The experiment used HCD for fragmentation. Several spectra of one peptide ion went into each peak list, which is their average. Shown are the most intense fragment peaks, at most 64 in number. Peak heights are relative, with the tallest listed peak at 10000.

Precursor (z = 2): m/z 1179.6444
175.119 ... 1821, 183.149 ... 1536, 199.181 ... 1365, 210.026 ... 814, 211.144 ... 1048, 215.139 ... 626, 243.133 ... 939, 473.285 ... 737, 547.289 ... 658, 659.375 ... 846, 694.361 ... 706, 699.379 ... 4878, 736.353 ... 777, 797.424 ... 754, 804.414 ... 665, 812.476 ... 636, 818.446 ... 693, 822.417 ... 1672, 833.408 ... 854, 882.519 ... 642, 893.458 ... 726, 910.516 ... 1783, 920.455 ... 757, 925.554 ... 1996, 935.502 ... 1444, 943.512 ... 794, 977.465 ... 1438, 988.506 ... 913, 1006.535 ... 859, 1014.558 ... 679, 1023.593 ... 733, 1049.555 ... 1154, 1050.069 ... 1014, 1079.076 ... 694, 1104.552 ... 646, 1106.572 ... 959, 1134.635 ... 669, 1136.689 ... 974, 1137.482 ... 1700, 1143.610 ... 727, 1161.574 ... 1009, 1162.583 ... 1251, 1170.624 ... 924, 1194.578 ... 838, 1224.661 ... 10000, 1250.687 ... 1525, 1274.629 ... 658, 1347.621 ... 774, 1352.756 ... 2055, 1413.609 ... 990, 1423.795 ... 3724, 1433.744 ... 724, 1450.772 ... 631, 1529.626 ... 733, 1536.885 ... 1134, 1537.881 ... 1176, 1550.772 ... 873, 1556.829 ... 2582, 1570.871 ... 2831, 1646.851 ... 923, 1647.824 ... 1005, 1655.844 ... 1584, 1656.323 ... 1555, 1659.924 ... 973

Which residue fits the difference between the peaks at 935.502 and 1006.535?
Subtraction gives 71.033, which matches the residue mass of alanine (A) (71.037).

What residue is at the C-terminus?
Arginine, R.

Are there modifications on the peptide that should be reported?
Nope.

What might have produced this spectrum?
FIASGAFQIAKPSDLIPELQGR
Conf.: 99%
Not ruled out: none

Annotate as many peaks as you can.
y11 (1224.661) | y6 (699.379) | y13 (1423.795) | y12 (1352.756) | y8 (925.554) | y1 (175.119) | b8 (822.417) | internal-IP-CO (183.149) | b9 (935.502) | y14 isotope (1537.881) | y14 (1536.885) | internal-IP (211.144) | b16 (1659.924) | internal-EL (243.133) | b10 (1006.535) | b18++ (943.512) | y4 (473.285) | b14 (1433.744) | b7 (694.361) | b11 (1134.635) | b8-H2O (804.414) | b6 (547.289) | y7 (812.476) | internal-EL-CO (215.139)